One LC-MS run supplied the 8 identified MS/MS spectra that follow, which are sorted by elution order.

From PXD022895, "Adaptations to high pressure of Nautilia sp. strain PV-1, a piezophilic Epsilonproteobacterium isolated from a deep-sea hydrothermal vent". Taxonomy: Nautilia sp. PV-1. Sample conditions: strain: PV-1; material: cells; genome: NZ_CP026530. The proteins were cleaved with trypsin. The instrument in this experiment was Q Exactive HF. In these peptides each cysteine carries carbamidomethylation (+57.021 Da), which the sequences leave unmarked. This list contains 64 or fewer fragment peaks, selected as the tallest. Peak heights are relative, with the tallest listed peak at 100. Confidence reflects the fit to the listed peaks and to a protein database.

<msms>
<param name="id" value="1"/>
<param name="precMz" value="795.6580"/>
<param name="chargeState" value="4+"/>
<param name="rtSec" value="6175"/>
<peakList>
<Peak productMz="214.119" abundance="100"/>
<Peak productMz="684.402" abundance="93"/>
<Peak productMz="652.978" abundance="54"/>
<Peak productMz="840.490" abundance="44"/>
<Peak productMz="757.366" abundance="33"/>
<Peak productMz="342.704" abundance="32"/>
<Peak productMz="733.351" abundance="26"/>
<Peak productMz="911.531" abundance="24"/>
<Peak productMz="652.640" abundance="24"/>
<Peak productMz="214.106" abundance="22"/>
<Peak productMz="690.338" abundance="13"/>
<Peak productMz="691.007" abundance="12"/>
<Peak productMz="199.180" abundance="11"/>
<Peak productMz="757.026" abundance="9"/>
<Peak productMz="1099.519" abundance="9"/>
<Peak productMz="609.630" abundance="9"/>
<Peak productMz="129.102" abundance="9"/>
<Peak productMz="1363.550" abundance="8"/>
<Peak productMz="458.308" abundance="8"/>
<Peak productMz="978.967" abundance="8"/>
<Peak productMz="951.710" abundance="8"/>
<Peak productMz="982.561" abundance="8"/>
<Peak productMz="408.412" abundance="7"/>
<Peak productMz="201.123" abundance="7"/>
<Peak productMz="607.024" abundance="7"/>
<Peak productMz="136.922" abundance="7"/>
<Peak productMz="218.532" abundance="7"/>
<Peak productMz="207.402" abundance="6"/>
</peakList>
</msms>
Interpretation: SLATHPASTTHQQLSHEELEAAGVPEGLIR, probability 90%
Peaks accounted for: 201.12 b2, 342.70 y6 2+, 458.31 y4, 609.63 b17 3+, 652.64 b18 3+, 652.98 b18 3+ isotope, 684.40 y6, 690.34 b19 3+, 733.35 b20 3+, 757.03 b21 3+, 840.49 y8, 911.53 y9, 982.56 y10, 1099.52 b20 2+

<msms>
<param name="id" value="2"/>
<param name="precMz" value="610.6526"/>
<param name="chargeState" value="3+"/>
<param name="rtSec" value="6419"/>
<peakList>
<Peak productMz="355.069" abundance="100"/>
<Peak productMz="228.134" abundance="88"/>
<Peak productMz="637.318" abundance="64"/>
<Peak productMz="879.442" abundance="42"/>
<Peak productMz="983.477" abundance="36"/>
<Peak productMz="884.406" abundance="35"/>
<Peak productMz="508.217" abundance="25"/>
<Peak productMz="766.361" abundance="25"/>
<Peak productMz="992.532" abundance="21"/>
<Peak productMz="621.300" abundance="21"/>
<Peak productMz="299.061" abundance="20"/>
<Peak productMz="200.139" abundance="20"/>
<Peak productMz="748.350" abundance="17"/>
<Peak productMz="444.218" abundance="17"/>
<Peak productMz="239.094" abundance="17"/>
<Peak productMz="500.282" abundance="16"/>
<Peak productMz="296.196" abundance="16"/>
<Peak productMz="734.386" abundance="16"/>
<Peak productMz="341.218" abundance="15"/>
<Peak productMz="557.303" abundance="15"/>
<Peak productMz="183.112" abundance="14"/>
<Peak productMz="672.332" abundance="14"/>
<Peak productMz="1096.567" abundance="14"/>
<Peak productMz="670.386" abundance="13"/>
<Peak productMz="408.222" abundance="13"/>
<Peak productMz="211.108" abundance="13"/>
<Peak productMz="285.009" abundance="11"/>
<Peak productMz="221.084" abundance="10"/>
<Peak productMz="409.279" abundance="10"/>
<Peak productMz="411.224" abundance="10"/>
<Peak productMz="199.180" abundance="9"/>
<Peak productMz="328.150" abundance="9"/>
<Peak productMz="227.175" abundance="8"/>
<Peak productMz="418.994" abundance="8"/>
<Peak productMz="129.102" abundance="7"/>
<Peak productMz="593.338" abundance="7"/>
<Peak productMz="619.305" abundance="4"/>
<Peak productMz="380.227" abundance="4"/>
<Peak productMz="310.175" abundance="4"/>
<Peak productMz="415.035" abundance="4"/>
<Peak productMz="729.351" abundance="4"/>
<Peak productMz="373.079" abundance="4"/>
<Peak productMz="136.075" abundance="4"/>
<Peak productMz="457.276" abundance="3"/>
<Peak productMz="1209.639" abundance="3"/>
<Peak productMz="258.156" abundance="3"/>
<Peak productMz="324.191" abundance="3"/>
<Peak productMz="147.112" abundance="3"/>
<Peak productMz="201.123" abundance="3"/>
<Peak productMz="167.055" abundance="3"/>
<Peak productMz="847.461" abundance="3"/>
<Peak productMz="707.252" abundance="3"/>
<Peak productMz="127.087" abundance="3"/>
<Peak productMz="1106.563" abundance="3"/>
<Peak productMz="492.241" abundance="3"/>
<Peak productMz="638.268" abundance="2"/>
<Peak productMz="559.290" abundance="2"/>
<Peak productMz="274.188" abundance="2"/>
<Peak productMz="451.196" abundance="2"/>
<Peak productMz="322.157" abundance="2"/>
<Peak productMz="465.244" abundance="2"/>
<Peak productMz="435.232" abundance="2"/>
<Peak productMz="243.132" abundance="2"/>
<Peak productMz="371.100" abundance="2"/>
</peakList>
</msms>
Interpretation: ASLREDPDVILIGEM[+15.9949]R, probability 99%
Peaks accounted for: 258.16 y2-CH4SO, 322.16 y2, 328.15 b6-NH3 2+, 444.22 y4-CH4SO, 451.20 y3, 492.24 b9 2+, 508.22 y4, 557.30 b5, 621.30 y5, 637.32 y11 2+, 670.39 y6-CH4SO, 672.33 b6, 734.39 y6, 847.46 y7, 884.41 b8, 983.48 b9, 1096.57 b10, 1209.64 b11

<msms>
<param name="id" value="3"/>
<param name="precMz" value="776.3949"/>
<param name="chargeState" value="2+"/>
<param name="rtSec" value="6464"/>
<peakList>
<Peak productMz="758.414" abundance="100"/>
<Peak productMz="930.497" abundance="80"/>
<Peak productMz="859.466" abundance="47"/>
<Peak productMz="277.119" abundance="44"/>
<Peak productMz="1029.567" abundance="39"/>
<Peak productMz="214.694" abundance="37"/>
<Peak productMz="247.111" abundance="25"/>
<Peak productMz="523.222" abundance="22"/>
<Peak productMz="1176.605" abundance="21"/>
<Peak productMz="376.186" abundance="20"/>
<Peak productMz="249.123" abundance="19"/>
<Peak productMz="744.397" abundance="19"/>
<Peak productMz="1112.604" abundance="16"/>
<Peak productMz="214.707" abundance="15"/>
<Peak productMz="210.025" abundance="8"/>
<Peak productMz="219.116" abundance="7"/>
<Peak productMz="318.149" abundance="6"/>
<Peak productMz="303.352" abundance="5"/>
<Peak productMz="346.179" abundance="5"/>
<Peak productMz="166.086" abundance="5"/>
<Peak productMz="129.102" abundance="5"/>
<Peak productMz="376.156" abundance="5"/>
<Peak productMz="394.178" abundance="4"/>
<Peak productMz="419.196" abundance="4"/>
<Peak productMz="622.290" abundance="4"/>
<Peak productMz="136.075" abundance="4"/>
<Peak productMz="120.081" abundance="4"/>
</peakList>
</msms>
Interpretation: FEVM[+15.9949]VATPTLSNAR, probability 90%
Peaks accounted for: 120.08 imm F, 219.12 int VM[+15.9949]-CO, 247.11 int VM[+15.9949], 249.12 a2, 277.12 b2, 318.15 int M[+15.9949]VA, 346.18 int VM[+15.9949]V, 376.16 int EVM[+15.9949], 376.19 b3, 419.20 int M[+15.9949]VAT, 523.22 b4, 622.29 b5, 744.40 prec-CH4SO 2+, 758.41 y7, 859.47 y8, 930.50 y9, 1029.57 y10, 1112.60 y11-CH4SO, 1176.61 y11

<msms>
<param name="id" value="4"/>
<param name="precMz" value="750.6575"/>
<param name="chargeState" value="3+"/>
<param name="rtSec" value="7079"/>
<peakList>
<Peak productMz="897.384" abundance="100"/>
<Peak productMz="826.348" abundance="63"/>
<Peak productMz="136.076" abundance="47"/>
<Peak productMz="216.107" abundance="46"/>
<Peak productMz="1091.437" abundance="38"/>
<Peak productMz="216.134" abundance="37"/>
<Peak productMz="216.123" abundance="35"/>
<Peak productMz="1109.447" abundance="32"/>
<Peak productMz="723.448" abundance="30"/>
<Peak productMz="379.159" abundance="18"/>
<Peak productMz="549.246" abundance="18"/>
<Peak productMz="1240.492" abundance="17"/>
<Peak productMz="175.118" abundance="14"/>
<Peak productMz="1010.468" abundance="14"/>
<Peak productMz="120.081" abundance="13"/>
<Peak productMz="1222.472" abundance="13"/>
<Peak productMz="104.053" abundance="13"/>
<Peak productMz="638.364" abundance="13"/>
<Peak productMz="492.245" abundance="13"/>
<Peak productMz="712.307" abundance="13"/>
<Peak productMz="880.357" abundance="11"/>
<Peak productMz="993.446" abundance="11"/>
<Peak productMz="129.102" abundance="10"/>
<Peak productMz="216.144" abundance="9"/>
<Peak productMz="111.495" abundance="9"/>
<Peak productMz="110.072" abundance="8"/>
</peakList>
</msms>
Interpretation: AYEHTAAYDSMIANYMNER, probability 90%
Peaks accounted for: 104.05 imm M, 110.07 imm H, 136.08 imm Y, 175.12 y1, 549.25 y4, 712.31 y5, 826.35 y6, 880.36 y7-NH3, 897.38 y7, 993.45 y8-NH3, 1010.47 y8, 1091.44 b10-H2O, 1109.45 b10, 1222.47 b11-H2O, 1240.49 b11

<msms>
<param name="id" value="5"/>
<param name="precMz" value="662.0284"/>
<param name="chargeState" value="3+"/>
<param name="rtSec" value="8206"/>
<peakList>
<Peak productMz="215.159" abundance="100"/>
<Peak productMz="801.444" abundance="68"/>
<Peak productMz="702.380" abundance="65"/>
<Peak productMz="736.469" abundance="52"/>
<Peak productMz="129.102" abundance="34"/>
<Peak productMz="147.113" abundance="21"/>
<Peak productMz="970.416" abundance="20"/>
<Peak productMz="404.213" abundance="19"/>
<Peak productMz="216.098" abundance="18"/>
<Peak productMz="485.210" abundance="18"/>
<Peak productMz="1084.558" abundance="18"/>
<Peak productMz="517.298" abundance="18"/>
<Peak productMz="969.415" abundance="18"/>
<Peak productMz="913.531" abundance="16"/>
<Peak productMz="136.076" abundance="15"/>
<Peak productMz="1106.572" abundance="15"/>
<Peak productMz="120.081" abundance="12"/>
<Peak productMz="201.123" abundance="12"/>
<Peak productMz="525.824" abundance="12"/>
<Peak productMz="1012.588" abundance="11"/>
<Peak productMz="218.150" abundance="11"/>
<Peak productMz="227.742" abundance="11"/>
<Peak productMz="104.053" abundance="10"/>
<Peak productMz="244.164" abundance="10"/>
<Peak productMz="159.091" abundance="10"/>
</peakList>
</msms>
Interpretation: KPLNLAVMGCVVNAIGEAK, probability 90%
Peaks accounted for: 104.05 imm M, 129.10 y1-H2O, 147.11 y1, 201.12 y2-NH3, 218.15 y2, 404.21 y4, 517.30 y5, 702.38 y7, 736.47 b7, 801.44 y8, 1084.56 b10

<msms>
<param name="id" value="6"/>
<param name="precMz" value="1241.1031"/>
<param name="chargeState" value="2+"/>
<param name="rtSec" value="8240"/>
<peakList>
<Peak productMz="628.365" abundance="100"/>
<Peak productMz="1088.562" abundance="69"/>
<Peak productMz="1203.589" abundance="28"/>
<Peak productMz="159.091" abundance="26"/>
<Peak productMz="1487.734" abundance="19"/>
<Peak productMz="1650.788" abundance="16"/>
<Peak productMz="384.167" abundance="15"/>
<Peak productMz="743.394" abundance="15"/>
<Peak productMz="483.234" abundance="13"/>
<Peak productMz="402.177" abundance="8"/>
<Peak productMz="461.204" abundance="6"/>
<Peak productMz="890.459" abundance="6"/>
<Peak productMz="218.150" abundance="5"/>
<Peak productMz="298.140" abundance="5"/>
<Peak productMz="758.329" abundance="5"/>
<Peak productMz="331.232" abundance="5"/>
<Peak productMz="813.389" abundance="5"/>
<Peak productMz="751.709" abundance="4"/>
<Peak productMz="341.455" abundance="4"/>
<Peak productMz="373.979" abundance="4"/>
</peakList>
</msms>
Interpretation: GAWSVTTQYGNIDPTFDPAELAK, probability 90%
Peaks accounted for: 159.09 imm W, 218.15 y2, 298.14 int PAE, 331.23 y3, 384.17 b4-H2O, 402.18 b4, 461.20 int DPTF, 483.23 b5-H2O, 628.37 y6, 743.39 y7, 813.39 b8-H2O, 890.46 y8, 1088.56 y10, 1203.59 y11, 1487.73 y14, 1650.79 y15

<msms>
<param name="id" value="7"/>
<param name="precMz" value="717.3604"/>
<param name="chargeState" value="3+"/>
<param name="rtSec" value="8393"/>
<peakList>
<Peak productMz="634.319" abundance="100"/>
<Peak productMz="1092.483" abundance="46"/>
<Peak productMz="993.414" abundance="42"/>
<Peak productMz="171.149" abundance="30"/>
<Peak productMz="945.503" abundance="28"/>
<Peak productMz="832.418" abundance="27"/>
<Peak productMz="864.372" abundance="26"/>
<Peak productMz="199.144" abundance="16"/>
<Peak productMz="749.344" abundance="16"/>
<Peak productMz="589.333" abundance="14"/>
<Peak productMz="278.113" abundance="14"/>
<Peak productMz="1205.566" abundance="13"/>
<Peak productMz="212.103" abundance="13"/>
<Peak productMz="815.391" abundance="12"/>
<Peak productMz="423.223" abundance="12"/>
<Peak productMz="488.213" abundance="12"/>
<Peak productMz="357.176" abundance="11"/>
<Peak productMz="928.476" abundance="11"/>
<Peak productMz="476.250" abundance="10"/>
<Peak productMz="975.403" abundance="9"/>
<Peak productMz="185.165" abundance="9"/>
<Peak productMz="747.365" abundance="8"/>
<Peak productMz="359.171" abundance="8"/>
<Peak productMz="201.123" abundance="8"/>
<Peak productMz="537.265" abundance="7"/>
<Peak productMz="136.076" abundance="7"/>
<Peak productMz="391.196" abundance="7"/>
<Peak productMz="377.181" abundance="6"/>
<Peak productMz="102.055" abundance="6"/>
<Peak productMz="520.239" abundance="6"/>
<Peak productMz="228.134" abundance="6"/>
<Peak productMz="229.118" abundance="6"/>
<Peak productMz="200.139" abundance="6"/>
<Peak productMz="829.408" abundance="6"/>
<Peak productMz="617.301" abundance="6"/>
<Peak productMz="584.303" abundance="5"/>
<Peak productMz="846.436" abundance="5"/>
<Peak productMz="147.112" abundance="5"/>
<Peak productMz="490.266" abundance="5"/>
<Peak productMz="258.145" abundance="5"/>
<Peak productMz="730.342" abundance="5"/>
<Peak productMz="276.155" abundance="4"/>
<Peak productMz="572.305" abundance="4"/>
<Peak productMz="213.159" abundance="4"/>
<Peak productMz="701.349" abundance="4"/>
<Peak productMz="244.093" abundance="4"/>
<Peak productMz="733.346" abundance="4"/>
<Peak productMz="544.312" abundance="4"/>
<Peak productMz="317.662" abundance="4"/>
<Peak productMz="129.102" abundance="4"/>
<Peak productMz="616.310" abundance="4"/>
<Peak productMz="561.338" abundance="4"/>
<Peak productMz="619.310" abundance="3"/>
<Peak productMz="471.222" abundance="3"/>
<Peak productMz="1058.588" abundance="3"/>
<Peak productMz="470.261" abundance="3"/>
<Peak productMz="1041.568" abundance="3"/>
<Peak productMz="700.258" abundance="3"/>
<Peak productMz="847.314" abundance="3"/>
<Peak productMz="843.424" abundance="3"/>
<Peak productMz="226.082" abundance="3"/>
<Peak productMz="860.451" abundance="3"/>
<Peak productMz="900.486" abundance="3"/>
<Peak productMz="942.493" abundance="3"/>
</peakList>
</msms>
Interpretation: VVYNIENILVEDDPNFEK, probability 99%
Peaks accounted for: 102.06 imm E, 129.10 y1-H2O, 136.08 imm Y, 147.11 y1, 171.15 a2, 185.17 int LV-CO, 199.14 b2, 200.14 int NI-CO, 201.12 int VE-CO, 212.10 int PN, 213.16 int LV, 226.08 int EN-H2O, 228.13 int NI, 229.12 int VE, 244.09 int EN, 258.15 y2-H2O, 276.16 y2, 278.11 int YN, 317.66 y5 2+, 357.18 int NIE, 359.17 int PNF, 377.18 int VYN, 391.20 int YNI, 423.22 y3, 470.26 int IENI, 471.22 int NIEN, 476.25 b4, 488.21 int PNFE, 490.27 int VYNI, 520.24 y4-NH3, 537.27 y4, 561.34 a5, 572.31 b5-NH3, 589.33 b5, 616.31 y5-H2O, 634.32 y5, 701.35 b6-NH3, 749.34 y6, 815.39 b7-NH3, 829.41 y14-NH3 2+, 832.42 b7, 864.37 y7, 928.48 b8-NH3, 945.50 b8, 975.40 y8-H2O, 993.41 y8, 1041.57 b9-NH3, 1058.59 b9, 1092.48 y9, 1205.57 y10

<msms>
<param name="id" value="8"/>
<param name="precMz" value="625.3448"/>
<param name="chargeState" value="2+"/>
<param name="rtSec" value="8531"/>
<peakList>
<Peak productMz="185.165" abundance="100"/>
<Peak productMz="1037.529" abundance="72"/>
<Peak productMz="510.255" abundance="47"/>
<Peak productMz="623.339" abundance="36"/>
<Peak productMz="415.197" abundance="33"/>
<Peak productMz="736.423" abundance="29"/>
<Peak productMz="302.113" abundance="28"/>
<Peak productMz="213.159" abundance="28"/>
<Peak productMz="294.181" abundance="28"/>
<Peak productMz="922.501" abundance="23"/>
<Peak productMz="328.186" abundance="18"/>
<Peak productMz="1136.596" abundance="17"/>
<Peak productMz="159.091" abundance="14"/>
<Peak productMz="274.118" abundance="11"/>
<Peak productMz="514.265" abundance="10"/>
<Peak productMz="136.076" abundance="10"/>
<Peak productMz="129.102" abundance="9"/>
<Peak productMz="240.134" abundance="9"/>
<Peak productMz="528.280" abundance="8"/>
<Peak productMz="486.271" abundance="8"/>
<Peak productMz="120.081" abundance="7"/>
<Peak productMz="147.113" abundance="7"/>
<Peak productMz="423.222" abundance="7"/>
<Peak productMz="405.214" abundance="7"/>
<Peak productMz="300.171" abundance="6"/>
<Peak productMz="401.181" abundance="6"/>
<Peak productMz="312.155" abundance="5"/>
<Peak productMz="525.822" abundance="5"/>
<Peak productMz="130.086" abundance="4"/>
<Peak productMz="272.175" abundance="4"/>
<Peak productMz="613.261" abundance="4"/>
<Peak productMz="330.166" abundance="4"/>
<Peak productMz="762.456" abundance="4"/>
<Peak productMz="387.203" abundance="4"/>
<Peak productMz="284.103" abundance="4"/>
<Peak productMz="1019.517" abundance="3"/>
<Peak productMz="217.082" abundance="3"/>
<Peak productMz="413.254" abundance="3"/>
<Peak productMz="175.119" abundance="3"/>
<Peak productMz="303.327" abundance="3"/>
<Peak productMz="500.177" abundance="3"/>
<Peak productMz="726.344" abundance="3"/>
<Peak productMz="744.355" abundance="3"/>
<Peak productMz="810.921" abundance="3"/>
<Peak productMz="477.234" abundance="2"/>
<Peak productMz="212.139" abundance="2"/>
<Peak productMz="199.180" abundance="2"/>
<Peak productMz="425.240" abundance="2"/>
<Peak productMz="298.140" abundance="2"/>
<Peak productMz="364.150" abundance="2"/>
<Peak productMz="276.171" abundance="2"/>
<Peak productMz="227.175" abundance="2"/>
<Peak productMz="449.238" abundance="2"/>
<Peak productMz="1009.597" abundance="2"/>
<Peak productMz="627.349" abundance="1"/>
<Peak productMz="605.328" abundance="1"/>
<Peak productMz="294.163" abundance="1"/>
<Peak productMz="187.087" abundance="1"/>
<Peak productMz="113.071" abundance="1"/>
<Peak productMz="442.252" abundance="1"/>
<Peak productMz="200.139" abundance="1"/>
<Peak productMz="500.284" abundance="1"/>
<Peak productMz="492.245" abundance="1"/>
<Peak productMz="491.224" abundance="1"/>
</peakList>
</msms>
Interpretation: IVDWLISEFK, probability 99%
Peaks accounted for: 120.08 imm F, 129.10 y1-H2O, 130.09 y1-NH3, 147.11 y1, 159.09 imm W, 185.17 a2, 199.18 int LI-CO, 213.16 b2, 217.08 int SE, 227.18 int LI, 272.18 int WL-CO, 274.12 int DW-CO, 276.17 y2-H2O, 294.18 y2, 300.17 int WL, 302.11 int DW, 312.16 int ISE-H2O, 328.19 b3, 330.17 int ISE, 364.15 int SEF, 401.18 int VDW, 405.21 y3-H2O, 413.25 int WLI, 415.20 int DWL, 423.22 y3, 477.23 int ISEF, 486.27 a4, 492.25 y4-H2O, 500.28 int WLIS, 510.26 y4, 514.27 b4, 528.28 int DWLI, 605.33 y5-H2O, 623.34 y5, 627.35 b5, 736.42 y6, 922.50 y7, 1019.52 y8-H2O, 1037.53 y8, 1136.60 y9